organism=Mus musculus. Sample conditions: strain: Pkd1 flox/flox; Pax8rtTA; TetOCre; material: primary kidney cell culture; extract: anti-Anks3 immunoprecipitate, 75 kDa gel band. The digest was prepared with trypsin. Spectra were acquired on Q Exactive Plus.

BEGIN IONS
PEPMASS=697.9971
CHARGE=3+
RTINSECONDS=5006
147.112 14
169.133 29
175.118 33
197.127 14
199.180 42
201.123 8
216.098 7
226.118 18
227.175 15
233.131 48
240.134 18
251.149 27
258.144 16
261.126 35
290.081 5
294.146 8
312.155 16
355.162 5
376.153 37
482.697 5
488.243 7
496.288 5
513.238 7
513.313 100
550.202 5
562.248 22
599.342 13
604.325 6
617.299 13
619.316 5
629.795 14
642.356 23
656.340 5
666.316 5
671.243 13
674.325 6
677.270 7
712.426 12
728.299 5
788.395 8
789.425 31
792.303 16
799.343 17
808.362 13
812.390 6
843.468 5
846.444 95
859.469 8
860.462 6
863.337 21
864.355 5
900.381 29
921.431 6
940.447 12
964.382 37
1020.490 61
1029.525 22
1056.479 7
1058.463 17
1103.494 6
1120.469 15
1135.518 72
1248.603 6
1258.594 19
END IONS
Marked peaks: y1 = 147.112, a2 = 199.180, b2 = 227.175, int. GVT-H2O = 240.134, int. GVT = 258.144, y2 = 294.146, y8²⁺ = 482.697, y4 = 562.248, b5 = 599.342, y5 = 677.270, b6 = 712.426, y6-CH4SO = 728.299, y6 = 792.303, y7-CH4SO = 799.343, b7 = 843.468, y7 = 863.337, y8-CH4SO = 900.381, y8 = 964.382, b9 = 1029.525, y10-CH4SO = 1056.479, y10 = 1120.469
Call: IIEKDIMEGVTADDHMM(ox)K
Conf.: leaning, 80%
Other contenders: IIEKDIMEGVTADDHM(ox)MK (doubtful, 15%)
Too few site-determining ions to place the modification firmly.
Observed mass: 2090.969 Da